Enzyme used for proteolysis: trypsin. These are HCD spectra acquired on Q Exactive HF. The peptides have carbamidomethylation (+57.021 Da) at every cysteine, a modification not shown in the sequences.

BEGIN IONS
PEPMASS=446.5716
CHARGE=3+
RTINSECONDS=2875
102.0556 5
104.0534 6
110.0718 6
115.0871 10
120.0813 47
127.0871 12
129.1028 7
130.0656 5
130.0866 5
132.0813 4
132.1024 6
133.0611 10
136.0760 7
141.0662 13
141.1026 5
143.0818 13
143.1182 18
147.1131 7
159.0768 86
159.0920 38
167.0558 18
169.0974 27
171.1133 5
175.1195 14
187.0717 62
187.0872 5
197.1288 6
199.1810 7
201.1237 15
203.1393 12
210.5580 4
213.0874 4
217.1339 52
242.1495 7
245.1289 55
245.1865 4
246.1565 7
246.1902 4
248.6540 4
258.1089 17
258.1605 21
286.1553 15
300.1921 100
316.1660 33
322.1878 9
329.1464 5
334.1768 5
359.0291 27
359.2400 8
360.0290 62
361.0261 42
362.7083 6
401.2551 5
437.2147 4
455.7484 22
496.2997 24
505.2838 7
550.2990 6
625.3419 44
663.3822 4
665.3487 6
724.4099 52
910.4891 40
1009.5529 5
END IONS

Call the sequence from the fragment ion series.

With a charge of 3+, the precursor at m/z 446.5716 amounts to 1336.693 Da as a neutral molecule.

y ions, from the C-terminus, starting at water plus a proton (19.018):
y1 175.1195: +156.1017 = R
y2 246.1565: +71.0370 = A
y3 359.2400: +113.0835 = L/I
y4 496.2997: +137.0597 = H
y5 625.3419: +129.0422 = E
y6 724.4099: +99.0680 = V
y7 910.4891: +186.0792 = W
y8 1009.5529: +99.0638 = V
What is left from the last y ion to MH+: 328.15 = a gap (residues unknown)

b series, N-terminal residue first, counted from a proton (1.007):
b? 187.0717: +186.0644 = a gap that fits W, or A + D, or E + G (order open)
b? 258.1089: +71.0372 = A
b? 329.1464: +71.0375 = A

Sequence with mass gaps: (186.0644 Da)AAVWVEHLAR. L = Leu or Ile.

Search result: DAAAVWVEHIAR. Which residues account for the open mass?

DA accounts for the 186.0644 gap (calc. 186.064).
Peptide mass: 1336.689 Da (calculated).

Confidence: 99%
Peak labels:
y1 +R	175.1195
y2 +A	246.1565
y3 +I	359.2400
y4 +H	496.2997
y4^2+	248.6540
y5 +E	625.3419
y6 +V	724.4099
y6^2+	362.7083
y7 +W	910.4891
y7^2+	455.7484
y8 +V	1009.5529
y8^2+	505.2838
b2 +DA	187.0717
b3 +A	258.1089
b4 +A	329.1464
a2	159.0768
internal-AAV	242.1495
internal-HIA	322.1878
imm E	102.0556
imm H	110.0718
imm W	159.0920